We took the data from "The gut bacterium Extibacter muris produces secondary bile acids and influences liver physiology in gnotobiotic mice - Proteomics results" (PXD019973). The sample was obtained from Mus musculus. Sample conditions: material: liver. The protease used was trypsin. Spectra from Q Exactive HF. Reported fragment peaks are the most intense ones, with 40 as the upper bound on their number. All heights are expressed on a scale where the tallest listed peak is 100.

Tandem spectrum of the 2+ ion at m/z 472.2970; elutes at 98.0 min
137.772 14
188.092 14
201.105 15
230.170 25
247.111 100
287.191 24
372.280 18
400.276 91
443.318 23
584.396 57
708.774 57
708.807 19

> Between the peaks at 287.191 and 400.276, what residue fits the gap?
The gap equals 113.085 and corresponds to leucine or isoleucine (L/I), which has a residue mass of 113.084.

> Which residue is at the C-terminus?
M (methionine).

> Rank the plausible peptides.
[+229.1629]-GIAIIPM [confident, 98%]

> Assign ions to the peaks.
230.170 whole tag | 247.111 y2 | 287.191 b1 | 372.280 a2 | 400.276 b2 | 443.318 a3 | 584.396 b4

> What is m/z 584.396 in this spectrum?
It is b4 at m/z 584.396: the first 4 residues (GIAI), charge 1+.

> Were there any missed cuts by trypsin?
No.

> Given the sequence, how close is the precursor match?
We calculate m/z 472.2960, so the error is +2.0 ppm.